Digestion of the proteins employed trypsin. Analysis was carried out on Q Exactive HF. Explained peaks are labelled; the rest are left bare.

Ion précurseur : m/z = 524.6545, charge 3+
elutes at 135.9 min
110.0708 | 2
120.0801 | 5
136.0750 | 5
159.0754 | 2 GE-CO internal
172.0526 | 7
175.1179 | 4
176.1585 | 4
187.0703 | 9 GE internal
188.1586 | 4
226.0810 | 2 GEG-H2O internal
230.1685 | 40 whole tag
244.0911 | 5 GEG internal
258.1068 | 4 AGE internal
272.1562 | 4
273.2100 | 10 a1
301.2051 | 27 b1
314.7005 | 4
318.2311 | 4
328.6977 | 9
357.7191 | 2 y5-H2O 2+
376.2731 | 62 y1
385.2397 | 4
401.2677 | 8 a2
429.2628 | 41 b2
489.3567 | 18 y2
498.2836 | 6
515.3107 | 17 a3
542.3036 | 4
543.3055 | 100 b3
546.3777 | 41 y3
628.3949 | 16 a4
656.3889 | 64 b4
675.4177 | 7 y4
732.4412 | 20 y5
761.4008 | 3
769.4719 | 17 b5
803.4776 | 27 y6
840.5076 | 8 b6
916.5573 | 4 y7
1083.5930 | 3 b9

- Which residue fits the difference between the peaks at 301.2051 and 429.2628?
  They sit 128.0577 apart, and that matches glutamine (Q) (residue mass 128.0586).

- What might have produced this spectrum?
  [TMT6plex]-AQNLIAGEGLK[TMT6plex] [very high]

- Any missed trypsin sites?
  Missed sites: 0.

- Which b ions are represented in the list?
  b1, b2, b3, b4, b5, b6 and b9.

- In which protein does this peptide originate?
  Interferon-induced GTP-binding protein Mx1 (Mx1, P18588, Rattus norvegicus), residues 137 to 147 (other genes whose proteins hold it: 1).